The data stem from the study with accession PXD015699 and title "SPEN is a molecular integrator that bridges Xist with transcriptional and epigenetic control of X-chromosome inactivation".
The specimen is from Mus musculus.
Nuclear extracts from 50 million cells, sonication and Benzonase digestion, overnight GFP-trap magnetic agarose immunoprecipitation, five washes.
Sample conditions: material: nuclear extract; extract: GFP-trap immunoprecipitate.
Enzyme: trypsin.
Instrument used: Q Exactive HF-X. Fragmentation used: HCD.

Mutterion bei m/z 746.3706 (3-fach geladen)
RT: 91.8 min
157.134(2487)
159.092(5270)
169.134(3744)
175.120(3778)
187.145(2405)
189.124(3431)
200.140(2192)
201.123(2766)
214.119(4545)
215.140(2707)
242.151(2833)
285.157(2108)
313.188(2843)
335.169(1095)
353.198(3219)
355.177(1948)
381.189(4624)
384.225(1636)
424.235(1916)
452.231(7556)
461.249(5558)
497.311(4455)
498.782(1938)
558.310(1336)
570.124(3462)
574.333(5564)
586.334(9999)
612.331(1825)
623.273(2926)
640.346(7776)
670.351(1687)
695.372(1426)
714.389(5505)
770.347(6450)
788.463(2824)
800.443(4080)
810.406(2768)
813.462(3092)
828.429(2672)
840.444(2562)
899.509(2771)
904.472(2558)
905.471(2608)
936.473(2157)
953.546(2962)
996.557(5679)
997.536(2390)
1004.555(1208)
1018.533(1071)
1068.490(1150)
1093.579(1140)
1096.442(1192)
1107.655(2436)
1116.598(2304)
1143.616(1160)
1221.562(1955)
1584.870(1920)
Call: AAAVAQGTSAPGPEGGGAFPPWALG
ID confidence: fairly high, 90%
PTMs: none; Precursor mass error: -0.6 ppm; Intensity explained: 20%; Protein: Zinc finger protein 444 (Zfp444, Q3TDV8); Species: Mus musculus; Order not shown by the fragments: Q6-T8, S9-A10, P11-F19, P20-A23, L24-G25
Ion assignments: immonium W 159.092, y2 189.124, b3 214.119, y3-H2O 242.151, b4 313.188, b5 384.225, y6 640.346, b8 670.351, b10-H2O 810.406, b10 828.429